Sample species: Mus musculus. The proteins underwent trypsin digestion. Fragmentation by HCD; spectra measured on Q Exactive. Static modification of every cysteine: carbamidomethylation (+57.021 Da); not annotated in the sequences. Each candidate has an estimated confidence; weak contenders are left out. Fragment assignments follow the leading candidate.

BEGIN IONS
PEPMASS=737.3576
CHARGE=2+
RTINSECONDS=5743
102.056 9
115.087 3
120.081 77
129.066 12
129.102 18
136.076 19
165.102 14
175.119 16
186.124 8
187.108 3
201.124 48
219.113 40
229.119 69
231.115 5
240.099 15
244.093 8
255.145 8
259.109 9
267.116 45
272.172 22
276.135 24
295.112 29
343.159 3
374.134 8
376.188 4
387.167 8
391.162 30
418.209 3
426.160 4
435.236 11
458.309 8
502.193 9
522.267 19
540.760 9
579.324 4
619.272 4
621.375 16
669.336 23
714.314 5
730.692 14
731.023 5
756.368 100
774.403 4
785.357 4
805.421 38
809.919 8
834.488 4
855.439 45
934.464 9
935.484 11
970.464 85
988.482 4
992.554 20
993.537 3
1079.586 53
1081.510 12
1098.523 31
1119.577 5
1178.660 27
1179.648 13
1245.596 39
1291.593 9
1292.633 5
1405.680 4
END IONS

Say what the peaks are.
[(175.119, "y1"), (272.172, "y2"), (435.236, "y3"), (522.267, "y4"), (669.336, "y5"), (756.368, "y6"), (855.439, "y7"), (970.464, "y8"), (1098.523, "y9"), (1245.596, "y10"), (229.119, "b2"), (376.188, "b3"), (619.272, "b5"), (255.145, "y2-17"), (418.209, "y3-17"), (540.760, "y9-18^2"), (201.124, "a2"), (187.108, "int VS"), (244.093, "int QD"), (276.135, "int FQ"), (343.159, "int QDV"), (391.162, "int FQD"), (102.056, "imm. E"), (120.081, "imm. F"), (136.076, "imm. Y")]

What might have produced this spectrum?
VEFQDVSFSYPR
Assignment confidence: 99%
Looks chimeric with: QQEGFAAALGDGKEPEGIFSR (3+, m/z 736.37): y5 579.324, y7 805.421, y8 934.464, y10 1119.577